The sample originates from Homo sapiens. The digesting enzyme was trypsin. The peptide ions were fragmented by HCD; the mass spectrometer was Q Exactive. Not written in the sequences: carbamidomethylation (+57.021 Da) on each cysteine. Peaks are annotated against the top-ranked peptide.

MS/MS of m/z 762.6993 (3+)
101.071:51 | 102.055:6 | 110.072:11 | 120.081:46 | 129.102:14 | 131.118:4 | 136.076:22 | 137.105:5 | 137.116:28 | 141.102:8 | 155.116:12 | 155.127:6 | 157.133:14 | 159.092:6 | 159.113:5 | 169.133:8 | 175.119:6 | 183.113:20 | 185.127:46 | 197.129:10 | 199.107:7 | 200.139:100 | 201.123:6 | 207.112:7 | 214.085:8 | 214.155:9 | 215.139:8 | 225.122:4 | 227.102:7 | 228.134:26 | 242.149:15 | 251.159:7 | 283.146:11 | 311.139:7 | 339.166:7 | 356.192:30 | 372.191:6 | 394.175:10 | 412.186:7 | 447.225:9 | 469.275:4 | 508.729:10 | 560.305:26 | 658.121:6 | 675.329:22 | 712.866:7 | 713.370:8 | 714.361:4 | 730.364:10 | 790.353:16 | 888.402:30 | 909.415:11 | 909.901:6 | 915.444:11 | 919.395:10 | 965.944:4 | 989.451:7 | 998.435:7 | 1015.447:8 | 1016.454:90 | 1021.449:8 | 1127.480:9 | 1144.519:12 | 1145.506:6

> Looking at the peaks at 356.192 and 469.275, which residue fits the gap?
Here the gap is 113.083, a match for leucine or isoleucine (L/I) with its residue mass of 113.084.

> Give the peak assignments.
185.127 → y1 +R(+10.01)
447.225 → y3 +FD
560.305 → y4 +L
675.329 → y5 +D
790.353 → y6 +D
919.395 → y7 +E
1016.454 → y8 +P
508.729 → y8 2+
1144.519 → y9 +Q
909.415 → y14 2+
965.944 → y15 2+ +L
228.134 → b2 +NL
356.192 → b3 +Q
469.275 → b4 +L
998.435 → y8-H2O
1127.480 → y9-NH3
1021.449 → y16-NH3 2+
339.166 → b3-NH3
989.451 → b8-NH3
200.139 → a2
199.107 → int(PE-CO)
214.155 → int(LQ-CO)
227.102 → int(PE)
242.149 → int(LQ)
251.159 → int(NK(+8.01))
101.071 → imm Q
102.055 → imm E
120.081 → imm F

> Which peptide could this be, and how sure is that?
NLQLFM(+15.99)ENK(+8.01)QPEDDLFDR(+10.01)
Posterior probability: 0.99
Other candidates: none in contention

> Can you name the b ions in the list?
b2, b3 and b4.

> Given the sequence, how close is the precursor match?
From the calculated m/z, 762.6990, an error of +0.3 ppm follows.